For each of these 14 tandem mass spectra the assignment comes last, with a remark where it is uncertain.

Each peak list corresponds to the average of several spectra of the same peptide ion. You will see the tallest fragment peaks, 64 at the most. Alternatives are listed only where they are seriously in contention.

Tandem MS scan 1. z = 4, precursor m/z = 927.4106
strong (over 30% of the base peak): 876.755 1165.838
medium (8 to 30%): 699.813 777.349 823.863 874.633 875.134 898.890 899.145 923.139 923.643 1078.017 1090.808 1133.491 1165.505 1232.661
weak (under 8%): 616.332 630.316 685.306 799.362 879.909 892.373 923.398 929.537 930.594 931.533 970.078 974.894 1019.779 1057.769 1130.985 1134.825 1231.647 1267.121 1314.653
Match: DPPQVDFPHHEFAQITDDDEDEYEDSPLLHR (60%)
Explained peaks: 799.362 b7, 879.909 b15(2+), 923.139 parent-17(4+), 923.398 parent-17(4+) isotope, 923.643 parent-17(4+) 2nd isotope, 970.078 y24(3+), 974.894 y16(2+), 1130.985 y19(2+), 1165.505 y29(3+), 1165.838 y29(3+) isotope

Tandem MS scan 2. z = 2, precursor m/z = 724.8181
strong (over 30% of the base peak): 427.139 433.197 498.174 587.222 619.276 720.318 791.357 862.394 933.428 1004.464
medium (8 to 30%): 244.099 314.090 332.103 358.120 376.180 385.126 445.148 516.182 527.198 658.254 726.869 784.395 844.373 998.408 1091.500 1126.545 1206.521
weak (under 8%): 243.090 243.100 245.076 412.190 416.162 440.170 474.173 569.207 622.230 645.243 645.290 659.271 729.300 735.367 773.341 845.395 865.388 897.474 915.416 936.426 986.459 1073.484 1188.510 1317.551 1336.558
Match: (ac)-AEDSAAAATWGGGDK (99%)
Formula: C60H89N17O25 | Calculated mass: 1447.6216 Da
Explained peaks: 243.100 b2, 245.076 internal ED, 314.090 internal EDS-18, 332.103 internal EDS, 358.120 b3, 376.180 y4, 416.162 y5-17, 427.139 b4-18, 433.197 y5, 445.148 b4, 498.174 b5-18, 516.182 b5, 569.207 b6-18, 587.222 b6, 619.276 y6, 658.254 b7, 659.271 y14-18(2+), 720.318 y7, 729.300 b8, 773.341 y8-18, 791.357 y8, 844.373 y9-18, 862.394 y9, 915.416 y10-18, 933.428 y10, 986.459 y11-18, 998.408 b10-18, 1004.464 y11, 1073.484 y12-18, 1091.500 y12, 1188.510 y13-18, 1206.521 y13, 1317.551 y14-18

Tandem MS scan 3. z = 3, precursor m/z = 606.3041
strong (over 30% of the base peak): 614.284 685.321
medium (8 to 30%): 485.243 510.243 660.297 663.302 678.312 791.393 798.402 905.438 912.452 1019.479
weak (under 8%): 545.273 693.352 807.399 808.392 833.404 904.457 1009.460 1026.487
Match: DPHVASALNNLAEFYR (90%)
Formula: C81H121N23O25 | Calculated mass: 1815.8904 Da
Explained peaks: 485.243 y3, 510.243 b10(2+), 614.284 y4, 660.297 b7-18, 678.312 b7, 685.321 y5, 791.393 b8, 798.402 y6, 905.438 b9, 912.452 y7, 1009.460 y8-17, 1019.479 b10, 1026.487 y8

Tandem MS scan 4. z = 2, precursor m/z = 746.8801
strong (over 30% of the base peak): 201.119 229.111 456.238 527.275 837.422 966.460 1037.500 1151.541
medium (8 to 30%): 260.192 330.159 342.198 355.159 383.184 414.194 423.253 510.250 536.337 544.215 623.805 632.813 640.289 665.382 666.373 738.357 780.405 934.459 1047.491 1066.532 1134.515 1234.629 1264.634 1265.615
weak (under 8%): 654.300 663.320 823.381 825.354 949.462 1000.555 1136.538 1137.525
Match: DILNAEGDEIYIK (99%)
Formula: C66H105N15O24 | Calculated mass: 1491.7457 Da
Explained peaks: 201.119 a2, 229.111 b2, 260.192 y2, 342.198 b3, 423.253 y3, 456.238 b4, 510.250 b5-17, 527.275 b5, 536.337 y4, 623.805 y11-18(2+), 632.813 y11(2+), 665.382 y5, 738.357 parent-17(2+), 780.405 y6, 837.422 y7, 966.460 y8, 1037.500 y9, 1134.515 y10-17, 1151.541 y10, 1264.634 y11

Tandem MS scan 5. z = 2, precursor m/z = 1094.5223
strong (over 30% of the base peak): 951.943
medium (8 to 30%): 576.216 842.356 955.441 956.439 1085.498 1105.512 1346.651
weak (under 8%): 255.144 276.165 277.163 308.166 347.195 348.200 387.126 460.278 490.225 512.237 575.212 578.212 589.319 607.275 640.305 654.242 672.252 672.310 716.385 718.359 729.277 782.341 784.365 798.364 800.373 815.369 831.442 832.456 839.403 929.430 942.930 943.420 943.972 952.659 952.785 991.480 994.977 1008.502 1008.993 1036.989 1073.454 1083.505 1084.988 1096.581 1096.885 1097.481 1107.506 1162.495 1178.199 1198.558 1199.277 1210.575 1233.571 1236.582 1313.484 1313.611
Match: DGIPEC(cam)GLLQNC(cam)LEELATR (99%)
Formula: C90H150N26O33S2 | Calculated mass: 2187.0300 Da
Explained peaks: 276.165 y2, 347.195 y3, 387.126 internal PEC(cam), 460.278 y4, 589.319 y5, 654.242 b6-18, 672.252 b6, 718.359 y6, 729.277 b7, 831.442 y7, 832.456 y7 isotope, 842.356 b8, 942.930 y16-18(2+), 943.420 y16-17(2+), 951.943 y16(2+), 955.441 b9, 991.480 y8, 1036.989 y18(2+), 1083.505 b10, 1085.498 parent-18(2+), 1105.512 y9, 1233.571 y10, 1346.651 y11

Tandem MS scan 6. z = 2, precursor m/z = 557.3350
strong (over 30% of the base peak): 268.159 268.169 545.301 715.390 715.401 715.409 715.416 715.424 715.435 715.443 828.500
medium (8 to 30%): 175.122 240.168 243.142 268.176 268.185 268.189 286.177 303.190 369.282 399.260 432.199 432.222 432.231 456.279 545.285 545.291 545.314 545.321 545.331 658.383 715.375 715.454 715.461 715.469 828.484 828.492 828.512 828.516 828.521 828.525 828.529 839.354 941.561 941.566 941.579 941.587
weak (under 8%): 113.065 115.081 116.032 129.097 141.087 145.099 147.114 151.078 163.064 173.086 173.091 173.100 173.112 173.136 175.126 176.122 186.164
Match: ATLIGLLEAGR (99%)
Formula: C49H88N14O15 | Calculated mass: 1112.6554 Da
Explained peaks: 145.099 a2, 173.091 b2, 175.122 y1, 268.169 b3-18, 286.177 b3, 399.260 b4, 432.222 y4, 456.279 b5, 545.301 y5, 658.383 y6, 715.409 y7, 828.492 y8, 941.579 y9

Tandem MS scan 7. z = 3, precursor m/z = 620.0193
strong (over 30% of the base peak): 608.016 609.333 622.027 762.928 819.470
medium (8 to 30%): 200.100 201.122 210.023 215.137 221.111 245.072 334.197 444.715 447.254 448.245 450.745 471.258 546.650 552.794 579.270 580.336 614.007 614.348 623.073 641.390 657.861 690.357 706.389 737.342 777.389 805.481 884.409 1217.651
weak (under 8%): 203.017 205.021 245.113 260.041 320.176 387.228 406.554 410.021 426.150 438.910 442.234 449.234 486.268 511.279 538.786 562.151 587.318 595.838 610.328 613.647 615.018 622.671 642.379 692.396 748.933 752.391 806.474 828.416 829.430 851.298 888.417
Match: ARVLGNKSDYLPPILTT (90%)
Formula: C84H140N22O25 | Calculated mass: 1857.0360 Da
Explained peaks: 221.111 y2, 334.197 y3, 471.258 b9(2+), 511.279 y14(3+), 552.794 b10(2+), 609.333 b11(2+), 614.007 parent-18(3+), 614.348 parent-17(3+), 641.390 y6, 657.861 b12(2+), 706.389 b13(2+), 762.928 b14(2+), 819.470 b15(2+), 1217.651 b11

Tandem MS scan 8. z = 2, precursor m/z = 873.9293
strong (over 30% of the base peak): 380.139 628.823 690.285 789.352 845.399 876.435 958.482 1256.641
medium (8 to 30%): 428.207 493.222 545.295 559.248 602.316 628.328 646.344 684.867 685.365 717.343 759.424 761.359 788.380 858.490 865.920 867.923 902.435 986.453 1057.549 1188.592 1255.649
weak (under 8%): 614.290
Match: AQVEMMVLGADGVDGVR (99%)
Formula: C72H123N21O25S2 | Calculated mass: 1745.8440 Da
Explained peaks: 428.207 b4, 545.295 y5, 559.248 b5, 602.316 y6, 690.285 b6, 717.343 y7, 761.359 a7, 788.380 y8, 789.352 b7, 845.399 y9, 902.435 b8, 958.482 y10, 1057.549 y11, 1188.592 y12

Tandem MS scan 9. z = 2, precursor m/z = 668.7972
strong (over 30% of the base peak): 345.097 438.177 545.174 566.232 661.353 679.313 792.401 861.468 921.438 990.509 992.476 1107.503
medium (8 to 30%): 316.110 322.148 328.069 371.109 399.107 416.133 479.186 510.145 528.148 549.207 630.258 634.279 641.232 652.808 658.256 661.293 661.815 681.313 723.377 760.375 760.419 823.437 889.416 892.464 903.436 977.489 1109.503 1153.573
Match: DNDAELLQC(cam)MK (99%)
Formula: C53H89N15O21S2 | Calculated mass: 1335.5799 Da
Explained peaks: 316.110 internal DAE, 328.069 b3-17, 345.097 b3, 399.107 b4-17, 416.133 b4, 438.177 y3, 528.148 b5-17, 545.174 b5, 549.207 y4-17, 566.232 y4, 630.258 a6, 641.232 b6-17, 658.256 b6, 679.313 y5, 792.401 y6, 903.436 y7-18, 921.438 y7, 992.476 y8, 1107.503 y9

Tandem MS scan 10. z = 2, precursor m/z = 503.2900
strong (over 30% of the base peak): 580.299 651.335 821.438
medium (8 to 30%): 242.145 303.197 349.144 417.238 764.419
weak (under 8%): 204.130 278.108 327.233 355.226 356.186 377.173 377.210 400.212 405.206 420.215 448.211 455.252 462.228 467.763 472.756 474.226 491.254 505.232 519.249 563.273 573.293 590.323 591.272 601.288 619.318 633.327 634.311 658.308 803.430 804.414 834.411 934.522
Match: ALGIAYNVGK (99%)
Formula: C46H76N12O13 | Calculated mass: 1004.5655 Da
Explained peaks: 204.130 y2, 242.145 b3, 278.108 internal YN, 303.197 y3, 327.233 a4, 349.144 internal AYN, 355.226 b4, 377.173 internal YNV, 400.212 y4-17, 405.206 internal GIAY, 417.238 y4, 448.211 internal AYNV, 462.228 internal IAYN, 467.763 y9(2+), 563.273 y5-17, 580.299 y5, 634.311 y6-17, 651.335 y6, 764.419 y7, 804.414 y8-17, 821.438 y8, 934.522 y9

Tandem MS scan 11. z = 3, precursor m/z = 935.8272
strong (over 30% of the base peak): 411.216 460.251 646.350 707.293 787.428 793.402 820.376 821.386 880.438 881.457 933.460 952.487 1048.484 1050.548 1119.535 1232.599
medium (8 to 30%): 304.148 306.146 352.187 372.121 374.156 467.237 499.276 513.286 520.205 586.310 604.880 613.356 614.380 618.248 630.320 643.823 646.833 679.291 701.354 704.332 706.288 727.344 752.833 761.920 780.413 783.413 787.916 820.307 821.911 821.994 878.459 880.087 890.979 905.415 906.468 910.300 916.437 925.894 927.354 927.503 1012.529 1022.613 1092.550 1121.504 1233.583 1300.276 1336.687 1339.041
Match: ASYGADAALIDALPALEIVASFSVGIDR (90%)
Formula: C126H201N31O41 | Calculated mass: 2804.4596 Da
Explained peaks: 306.146 internal ASF, 411.216 internal PALE, 460.251 y4, 467.237 y9-18(2+), 618.248 b7-18, 646.350 y6, 646.833 y12(2+), 679.291 a8, 707.293 b8, 787.428 y15(2+), 787.916 y15(2+) isotope, 793.402 y7, 820.376 b9, 880.438 y8, 881.457 y8 isotope, 933.460 b10, 1048.484 b11, 1050.548 y10, 1119.535 b12, 1232.599 b13, 1233.583 b13 isotope

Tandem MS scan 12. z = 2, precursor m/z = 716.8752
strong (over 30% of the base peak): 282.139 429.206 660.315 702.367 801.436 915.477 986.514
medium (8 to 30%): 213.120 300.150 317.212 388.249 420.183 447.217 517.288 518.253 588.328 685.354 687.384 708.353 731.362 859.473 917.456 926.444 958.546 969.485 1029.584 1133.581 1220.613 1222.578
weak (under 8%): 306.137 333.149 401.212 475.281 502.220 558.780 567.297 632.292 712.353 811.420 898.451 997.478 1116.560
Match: (ac)-AVSFANVNAEAGLK (99%)
Formula: C63H101N17O21 | Calculated mass: 1431.7358 Da
Explained peaks: 213.120 b2, 282.139 b3-18, 300.150 b3, 306.137 internal SFA, 317.212 y3, 333.149 internal FAN, 388.249 y4, 420.183 internal SFAN, 429.206 b4-18, 447.217 b4, 517.288 y5, 518.253 b5, 558.780 y11-17(2+), 567.297 y11(2+), 588.328 y6, 632.292 b6, 702.367 y7, 708.353 parent-17(2+), 731.362 b7, 801.436 y8, 915.477 y9, 969.485 y10-17, 986.514 y10, 1116.560 y11-17, 1133.581 y11, 1220.613 y12

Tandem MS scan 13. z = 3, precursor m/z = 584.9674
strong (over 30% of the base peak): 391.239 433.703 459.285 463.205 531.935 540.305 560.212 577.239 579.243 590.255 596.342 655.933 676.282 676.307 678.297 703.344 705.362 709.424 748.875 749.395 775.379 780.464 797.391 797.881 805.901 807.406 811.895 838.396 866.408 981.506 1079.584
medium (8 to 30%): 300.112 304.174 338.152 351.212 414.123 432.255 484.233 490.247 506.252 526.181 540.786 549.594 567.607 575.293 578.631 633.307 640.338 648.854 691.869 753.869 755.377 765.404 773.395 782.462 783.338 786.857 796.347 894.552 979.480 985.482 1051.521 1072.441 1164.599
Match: AANSNDTEGIALHQLAK (99%)
Formula: C73H121N23O27 | Calculated mass: 1751.8802 Da
Explained peaks: 459.285 y4, 540.305 y10(2+), 596.342 y5, 705.362 y13(2+), 709.424 y6, 748.875 y14(2+), 780.464 y7, 797.391 y15-17(2+), 797.881 y15-17(2+) isotope, 805.901 y15(2+)

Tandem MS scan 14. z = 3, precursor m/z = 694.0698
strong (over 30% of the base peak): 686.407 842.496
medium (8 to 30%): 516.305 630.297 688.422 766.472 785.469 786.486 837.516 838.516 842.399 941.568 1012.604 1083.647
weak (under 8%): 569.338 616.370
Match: AVVVGAAVVAC(cam)AAVGVAVVLER (90%)
Formula: C92H162N26O26S | Calculated mass: 2079.1874 Da
Explained peaks: 516.305 y4, 686.407 y6, 766.472 b9, 785.469 y7, 786.486 y7 isotope, 837.516 b10, 842.496 y8, 941.568 y9, 1012.604 y10, 1083.647 y11

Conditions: Species sampled: Zea mays. Ion dissociation was performed by CID.